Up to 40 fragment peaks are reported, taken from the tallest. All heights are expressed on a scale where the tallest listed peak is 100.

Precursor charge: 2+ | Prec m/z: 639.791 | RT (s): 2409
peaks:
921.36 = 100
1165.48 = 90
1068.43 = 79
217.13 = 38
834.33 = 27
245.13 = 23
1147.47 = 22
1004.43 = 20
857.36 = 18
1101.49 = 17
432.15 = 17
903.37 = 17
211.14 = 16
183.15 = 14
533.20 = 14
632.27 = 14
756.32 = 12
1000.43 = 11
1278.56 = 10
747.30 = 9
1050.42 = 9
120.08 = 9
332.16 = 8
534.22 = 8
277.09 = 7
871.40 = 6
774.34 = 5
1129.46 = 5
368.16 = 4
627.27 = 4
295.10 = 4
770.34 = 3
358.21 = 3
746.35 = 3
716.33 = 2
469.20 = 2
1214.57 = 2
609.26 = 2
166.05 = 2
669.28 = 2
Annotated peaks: 166.05 y1 +M[+15.9949], 295.10 y2 +E, 432.15 y3 +H, 533.20 y4 +T, 632.27 y5 +V, 747.30 y6 +D, 834.33 y7 +S, 921.36 y8 +S, 1068.43 y9 +F, 1165.48 y10 +P, 211.14 b2 +IP, 358.21 b3 +F, 277.09 y2-H2O, 368.16 y3-CH4SO, 469.20 y4-CH4SO, 857.36 y8-CH4SO, 1004.43 y9-CH4SO, 1050.42 y9-H2O, 1101.49 y10-CH4SO, 1147.47 y10-H2O, 183.15 a2, 1278.56 precursor, 217.13 PF-CO internal, 245.13 PF internal, 332.16 PFS internal, 534.22 PFSSD internal
ID: IPFSSDVTHEM[+15.9949], probability 99%
Modified residues: oxidation on M11
Protein: Inositol-pentakisphosphate 2-kinase (IPPK, Q9H8X2)

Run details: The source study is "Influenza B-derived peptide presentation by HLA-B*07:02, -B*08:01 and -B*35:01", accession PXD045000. The material is from Homo sapiens. Recorded for this sample: strain: C1R.B*35:01; material: B-lymphoblastoid cells; genotype: transfected with HLA-B*35:01; treatment: uninfected; extract: HLA class I peptides immunopurified with W6/32 antibody; fraction: pool 9. The peptides under study were measured in the absence of a protease digestion step. The instrument was Q Exactive.